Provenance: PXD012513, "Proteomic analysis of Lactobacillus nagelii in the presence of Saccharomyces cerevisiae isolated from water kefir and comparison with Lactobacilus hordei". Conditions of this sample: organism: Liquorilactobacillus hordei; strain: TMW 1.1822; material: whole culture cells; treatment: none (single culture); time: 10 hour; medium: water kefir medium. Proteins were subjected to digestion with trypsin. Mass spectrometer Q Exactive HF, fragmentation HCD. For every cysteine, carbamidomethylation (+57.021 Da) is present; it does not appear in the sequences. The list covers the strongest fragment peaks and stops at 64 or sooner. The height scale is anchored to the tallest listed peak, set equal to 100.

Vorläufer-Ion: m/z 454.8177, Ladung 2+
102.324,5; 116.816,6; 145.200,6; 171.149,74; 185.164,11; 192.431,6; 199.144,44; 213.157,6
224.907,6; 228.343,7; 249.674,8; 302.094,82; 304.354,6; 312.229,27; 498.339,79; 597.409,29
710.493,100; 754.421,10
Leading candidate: VVIVPILR 90%
Calculated mass: 907.6219 Da | Error: -1.1 ppm | Intensity explained: 70% | Backbone bonds with an ion: 3 of 7 | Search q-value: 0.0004 | Neutral mass: 907.621 Da
Interpreted peaks:
102.324,5 ?; 116.816,6 ?; 145.200,6 ?; 171.149,74 a2; 185.164,11 ?; 192.431,6 ?; 199.144,44 b2; 213.157,6 ?
224.907,6 ?; 228.343,7 ?; 249.674,8 y4^2+; 302.094,82 ?; 304.354,6 ?; 312.229,27 b3; 498.339,79 y4; 597.409,29 y5
710.493,100 y6; 754.421,10 ?